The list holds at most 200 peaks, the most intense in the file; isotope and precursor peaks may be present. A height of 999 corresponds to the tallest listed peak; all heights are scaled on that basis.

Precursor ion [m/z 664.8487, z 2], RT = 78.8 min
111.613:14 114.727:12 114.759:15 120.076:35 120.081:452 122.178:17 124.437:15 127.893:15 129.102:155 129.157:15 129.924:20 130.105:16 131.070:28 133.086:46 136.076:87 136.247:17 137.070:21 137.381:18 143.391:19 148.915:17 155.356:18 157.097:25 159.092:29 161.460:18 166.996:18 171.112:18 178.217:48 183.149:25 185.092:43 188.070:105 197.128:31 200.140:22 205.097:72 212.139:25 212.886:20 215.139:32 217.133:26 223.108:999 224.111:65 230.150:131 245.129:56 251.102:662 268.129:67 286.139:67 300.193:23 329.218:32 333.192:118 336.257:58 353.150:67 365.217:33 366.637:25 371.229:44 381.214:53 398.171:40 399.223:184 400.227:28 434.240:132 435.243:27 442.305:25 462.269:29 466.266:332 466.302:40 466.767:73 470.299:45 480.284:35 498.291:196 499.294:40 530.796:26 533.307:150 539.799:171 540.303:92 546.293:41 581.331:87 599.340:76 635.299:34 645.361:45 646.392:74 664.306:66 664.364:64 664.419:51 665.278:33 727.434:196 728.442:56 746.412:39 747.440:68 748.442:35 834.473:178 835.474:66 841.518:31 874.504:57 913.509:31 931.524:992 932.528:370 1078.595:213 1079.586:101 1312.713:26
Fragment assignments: y1 +W 205.10; y2 +K 333.19; y3 +T 434.24; y4 +V 533.31; y5 +I 646.39; y6 +T 747.44; y7 +S 834.47; y8 +P 931.52; y8++ 466.27; y9 +F 1078.60; y9++ 539.80; b2 +SY 251.10; b3 +F 398.17; y6-H2O++ 365.22; y8-H2O 913.51; y9-H2O++ 530.80; a2 223.11; int. PS-CO 157.10; int. PS 185.09; int. TI-H2O 197.13; int. TK-H2O 212.14; int. TI 215.14; int. FP-CO 217.13; int. TK 230.15; int. FP 245.13; int. PST-H2O 268.13; int. PST 286.14; int. VTK 329.22; int. PSTI 399.22; int. IVTK 442.31; int. PSTIV 498.29; int. PSTIVT 599.34; immonium F 120.08; immonium Y 136.08; immonium W 159.09; a2 M+1 224.11; int. PSTI M+1 400.23; y3 M+1 435.24; y8++ M+1 466.77; int. PSTIV M+1 499.29; y9++ M+1 540.30; y6 M+1 748.44; y7 M+1 835.47; y8 M+1 932.53
Proposed sequence: SYFPSTIVTKW (prob. 0.99)
Formula: C65H93N13O17; Monoisotopic mass: 1327.6812 Da; Error: +1.2 ppm; Cleavages seen: 9 of 10; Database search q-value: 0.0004; Protein match: Solute carrier family 22 member 10 (SLC22A10, Q63ZE4); Location: 125-135; Taxon: Homo sapiens; Stretches of unproven order: S1-Y2

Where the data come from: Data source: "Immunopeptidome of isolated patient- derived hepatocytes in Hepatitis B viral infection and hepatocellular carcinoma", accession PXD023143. Source species: Homo sapiens. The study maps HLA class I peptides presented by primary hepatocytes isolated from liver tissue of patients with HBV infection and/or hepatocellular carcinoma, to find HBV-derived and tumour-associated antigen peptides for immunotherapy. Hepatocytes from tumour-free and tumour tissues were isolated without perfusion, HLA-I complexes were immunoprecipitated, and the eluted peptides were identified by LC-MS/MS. Recorded for this sample: extract: HLA-I bound peptides (immunoprecipitation). The peptides were analyzed without enzymatic digestion. The instrument in this experiment was Orbitrap Fusion Lumos; ions were fragmented by HCD.